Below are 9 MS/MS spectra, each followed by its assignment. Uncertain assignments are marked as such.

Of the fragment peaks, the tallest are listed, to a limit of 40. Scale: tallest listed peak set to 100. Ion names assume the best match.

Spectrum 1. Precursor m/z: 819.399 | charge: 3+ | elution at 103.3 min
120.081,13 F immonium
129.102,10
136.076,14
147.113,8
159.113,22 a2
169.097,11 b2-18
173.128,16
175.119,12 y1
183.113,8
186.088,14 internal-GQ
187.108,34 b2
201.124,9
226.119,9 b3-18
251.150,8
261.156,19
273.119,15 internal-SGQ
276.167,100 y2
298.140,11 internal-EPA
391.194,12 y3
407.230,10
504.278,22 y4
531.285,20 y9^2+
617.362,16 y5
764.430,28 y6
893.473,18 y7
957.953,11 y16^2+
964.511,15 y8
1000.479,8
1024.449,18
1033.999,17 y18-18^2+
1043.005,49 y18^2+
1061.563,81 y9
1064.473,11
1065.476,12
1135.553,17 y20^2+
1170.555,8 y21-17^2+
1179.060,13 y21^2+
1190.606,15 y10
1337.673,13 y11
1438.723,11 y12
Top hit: VSGQGLH(ox)EGHTFEPAEFIIDTR
Match probability: 35%
Alternatives: VSGQGLHEGH(ox)TFEPAEFIIDTR 35%
The peaks do not settle the modification site.

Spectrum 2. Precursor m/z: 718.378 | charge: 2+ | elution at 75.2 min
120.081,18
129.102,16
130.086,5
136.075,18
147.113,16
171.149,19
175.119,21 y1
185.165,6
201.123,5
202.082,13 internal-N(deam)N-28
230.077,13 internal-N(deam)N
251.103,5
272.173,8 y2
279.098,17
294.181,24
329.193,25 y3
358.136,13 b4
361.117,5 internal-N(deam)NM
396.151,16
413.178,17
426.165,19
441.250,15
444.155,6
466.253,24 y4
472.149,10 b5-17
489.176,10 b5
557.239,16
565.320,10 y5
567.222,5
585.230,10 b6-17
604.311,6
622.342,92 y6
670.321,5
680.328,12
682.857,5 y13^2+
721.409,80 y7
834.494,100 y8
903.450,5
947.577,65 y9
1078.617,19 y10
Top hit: AGN(deam)NMLLVGVHGPR
Match probability: 65%
Alternatives: AGNN(deam)MLLVGVHGPR 30%
The peaks do not settle the modification site.

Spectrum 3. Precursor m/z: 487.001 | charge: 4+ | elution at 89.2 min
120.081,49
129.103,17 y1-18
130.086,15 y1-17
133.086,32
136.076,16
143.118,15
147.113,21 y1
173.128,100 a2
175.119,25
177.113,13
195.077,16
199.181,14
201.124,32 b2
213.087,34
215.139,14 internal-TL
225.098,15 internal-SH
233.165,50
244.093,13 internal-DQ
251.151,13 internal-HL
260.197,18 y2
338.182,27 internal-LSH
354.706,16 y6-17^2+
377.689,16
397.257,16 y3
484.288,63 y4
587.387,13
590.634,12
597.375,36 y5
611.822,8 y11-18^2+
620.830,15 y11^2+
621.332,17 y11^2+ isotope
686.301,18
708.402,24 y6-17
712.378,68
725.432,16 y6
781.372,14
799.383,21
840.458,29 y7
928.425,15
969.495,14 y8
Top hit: ISIEM(ox)NGTLEDQLSHLK with an M+1 precursor
Match probability: 98%
Calculated mass: 1942.9670 Da

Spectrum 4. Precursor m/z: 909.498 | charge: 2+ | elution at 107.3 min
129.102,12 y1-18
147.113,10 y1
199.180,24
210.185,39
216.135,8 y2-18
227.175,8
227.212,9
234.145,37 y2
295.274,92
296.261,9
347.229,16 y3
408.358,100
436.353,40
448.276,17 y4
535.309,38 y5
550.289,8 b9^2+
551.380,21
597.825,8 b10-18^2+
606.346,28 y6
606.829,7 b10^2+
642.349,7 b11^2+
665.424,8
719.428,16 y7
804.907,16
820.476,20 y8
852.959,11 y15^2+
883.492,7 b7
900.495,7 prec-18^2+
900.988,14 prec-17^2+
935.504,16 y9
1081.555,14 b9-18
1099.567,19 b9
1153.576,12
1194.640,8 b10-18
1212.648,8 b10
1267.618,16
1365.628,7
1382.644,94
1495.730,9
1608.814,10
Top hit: LKLLDNWDTLASTLSK
Match probability: 90%
Calculated mass: 1816.9935 Da

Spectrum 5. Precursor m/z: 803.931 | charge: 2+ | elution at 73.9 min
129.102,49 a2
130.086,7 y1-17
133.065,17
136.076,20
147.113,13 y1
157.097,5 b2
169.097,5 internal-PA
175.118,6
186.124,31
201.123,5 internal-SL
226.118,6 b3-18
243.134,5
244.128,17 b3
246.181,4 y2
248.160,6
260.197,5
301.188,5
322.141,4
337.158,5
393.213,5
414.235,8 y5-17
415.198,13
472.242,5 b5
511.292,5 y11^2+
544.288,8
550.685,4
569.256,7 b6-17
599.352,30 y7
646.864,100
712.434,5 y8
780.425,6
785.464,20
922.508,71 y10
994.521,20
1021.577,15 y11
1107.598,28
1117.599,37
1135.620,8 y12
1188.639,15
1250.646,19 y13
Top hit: VGSLDNVGH(ox)LPAGGAVK
Match probability: 75%

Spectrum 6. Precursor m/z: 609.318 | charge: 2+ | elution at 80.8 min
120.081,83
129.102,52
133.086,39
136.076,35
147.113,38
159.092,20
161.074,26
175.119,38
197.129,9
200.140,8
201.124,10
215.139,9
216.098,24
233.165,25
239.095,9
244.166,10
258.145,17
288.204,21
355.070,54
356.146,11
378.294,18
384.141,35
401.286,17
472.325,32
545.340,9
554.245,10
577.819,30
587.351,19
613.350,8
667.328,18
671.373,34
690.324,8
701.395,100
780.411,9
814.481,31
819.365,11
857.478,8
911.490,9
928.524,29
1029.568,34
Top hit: none found

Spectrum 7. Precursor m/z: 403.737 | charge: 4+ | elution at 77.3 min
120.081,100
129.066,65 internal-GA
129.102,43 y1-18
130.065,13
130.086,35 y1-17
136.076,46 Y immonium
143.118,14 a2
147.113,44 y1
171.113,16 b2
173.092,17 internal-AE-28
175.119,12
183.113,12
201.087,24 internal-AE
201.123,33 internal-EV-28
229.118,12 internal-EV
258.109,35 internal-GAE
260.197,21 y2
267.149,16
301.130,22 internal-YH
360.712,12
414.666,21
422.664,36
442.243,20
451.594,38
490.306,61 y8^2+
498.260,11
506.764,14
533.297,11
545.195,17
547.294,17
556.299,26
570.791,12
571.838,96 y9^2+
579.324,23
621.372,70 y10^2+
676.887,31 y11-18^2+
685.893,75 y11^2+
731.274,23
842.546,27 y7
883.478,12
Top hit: IGAEVYHNLK(me)NVIK
Match probability: 85%
Calculated mass: 1610.9144 Da

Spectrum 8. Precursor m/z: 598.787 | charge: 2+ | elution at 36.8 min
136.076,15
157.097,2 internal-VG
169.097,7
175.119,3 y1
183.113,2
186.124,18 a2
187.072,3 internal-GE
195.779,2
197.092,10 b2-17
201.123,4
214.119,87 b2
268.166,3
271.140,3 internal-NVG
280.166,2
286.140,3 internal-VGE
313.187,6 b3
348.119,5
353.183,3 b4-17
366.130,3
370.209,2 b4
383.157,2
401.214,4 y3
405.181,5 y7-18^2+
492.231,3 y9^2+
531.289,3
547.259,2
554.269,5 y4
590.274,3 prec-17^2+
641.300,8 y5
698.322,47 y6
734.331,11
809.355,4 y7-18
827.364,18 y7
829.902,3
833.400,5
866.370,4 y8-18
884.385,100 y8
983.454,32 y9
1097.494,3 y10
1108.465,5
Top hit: VNVGEGSH(ox)PER
Match probability: 75%

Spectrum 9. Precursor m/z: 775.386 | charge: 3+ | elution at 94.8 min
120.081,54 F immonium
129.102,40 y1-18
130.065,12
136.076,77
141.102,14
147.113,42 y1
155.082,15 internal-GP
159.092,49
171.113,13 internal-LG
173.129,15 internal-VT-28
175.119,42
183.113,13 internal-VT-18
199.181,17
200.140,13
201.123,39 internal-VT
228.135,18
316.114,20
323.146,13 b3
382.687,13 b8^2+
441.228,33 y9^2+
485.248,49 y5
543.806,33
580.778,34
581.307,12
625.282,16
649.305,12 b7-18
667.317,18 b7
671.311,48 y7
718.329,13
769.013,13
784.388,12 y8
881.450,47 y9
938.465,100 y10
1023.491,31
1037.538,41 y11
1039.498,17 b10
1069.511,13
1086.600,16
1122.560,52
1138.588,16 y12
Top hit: GQHVTGSPFQFTVGPLGEGGAH(ox)K
Match probability: 70%

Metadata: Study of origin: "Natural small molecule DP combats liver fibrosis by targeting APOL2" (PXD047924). The biological source of the sample is Homo sapiens. Conditions of this sample: strain: LX-2; material: hepatic stellate cell lysate (in vitro labeling); comparison: 10 µM DP-PT probe versus no-probe control. The proteins had been digested by trypsin. These are HCD spectra acquired on Q Exactive.